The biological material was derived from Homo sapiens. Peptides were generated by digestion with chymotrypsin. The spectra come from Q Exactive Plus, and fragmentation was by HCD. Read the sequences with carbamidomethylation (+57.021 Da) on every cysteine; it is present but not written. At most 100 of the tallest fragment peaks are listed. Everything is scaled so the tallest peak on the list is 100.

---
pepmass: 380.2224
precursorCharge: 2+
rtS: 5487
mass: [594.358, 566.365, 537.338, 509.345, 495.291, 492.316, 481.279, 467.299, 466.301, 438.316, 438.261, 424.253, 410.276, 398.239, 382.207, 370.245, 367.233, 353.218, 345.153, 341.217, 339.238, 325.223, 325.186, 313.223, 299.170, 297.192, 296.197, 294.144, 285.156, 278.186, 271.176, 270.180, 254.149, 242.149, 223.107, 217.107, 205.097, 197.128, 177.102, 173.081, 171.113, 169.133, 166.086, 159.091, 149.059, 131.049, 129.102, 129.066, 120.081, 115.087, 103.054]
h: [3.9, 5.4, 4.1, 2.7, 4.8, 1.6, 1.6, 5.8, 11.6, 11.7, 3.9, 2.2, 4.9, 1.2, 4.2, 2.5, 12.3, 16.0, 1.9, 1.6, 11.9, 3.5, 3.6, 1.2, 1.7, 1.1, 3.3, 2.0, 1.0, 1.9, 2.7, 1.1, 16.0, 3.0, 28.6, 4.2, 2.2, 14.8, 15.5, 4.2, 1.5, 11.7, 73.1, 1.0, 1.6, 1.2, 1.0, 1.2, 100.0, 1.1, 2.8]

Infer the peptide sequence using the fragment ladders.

Precursor neutral mass is 758.430 Da (m/z 380.2224, charge state 2+).

The y ions, taken from the C-terminus, build up from water plus a proton (19.018):
y1 166.086: +147.068 = F
y2 223.107: +57.021 = G
y3 294.144: +71.037 = A
From the final y ion to the whole peptide (MH+): 465.29 = an open gap

b series | from N-terminus | start H+ (1.007):
b2 197.128: +196.121 = possibly P + V
b3 296.197: +99.069 = V
b4 353.218: +57.021 = G
b5 466.301: +113.083 = L/I
b6 537.338: +71.037 = A
b7 594.358: +57.020 = G
Interval from the last b ion to the full peptide (MH+ less H2O): 147.07 = F

Reading, N- to C-terminus: [gap 196.121]VGLAGF (unresolved stretches are given as masses). L stands for leucine or isoleucine, which have the same mass.

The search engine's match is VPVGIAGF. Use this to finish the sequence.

196.121: VP, 196.121 by calculation
Calculated mass 758.433 Da; observed 758.430 Da.

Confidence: very high
Fragment matches: [(166.086, "y1"), (223.107, "y2"), (294.144, "y3"), (197.128, "b2"), (296.197, "b3"), (353.218, "b4"), (466.301, "b5"), (537.338, "b6"), (594.358, "b7"), (205.097, "y2-H2O"), (278.186, "b3-H2O"), (169.133, "a2"), (325.223, "a4"), (509.345, "a6"), (566.365, "a7"), (129.066, "internal AG"), (171.113, "internal GI"), (242.149, "internal GIA"), (254.149, "internal PVG"), (270.180, "internal VGI"), (299.170, "internal GIAG"), (341.217, "internal VGIA"), (367.233, "internal PVGI"), (495.291, "internal PVGIAG"), (120.081, "imm(F)")]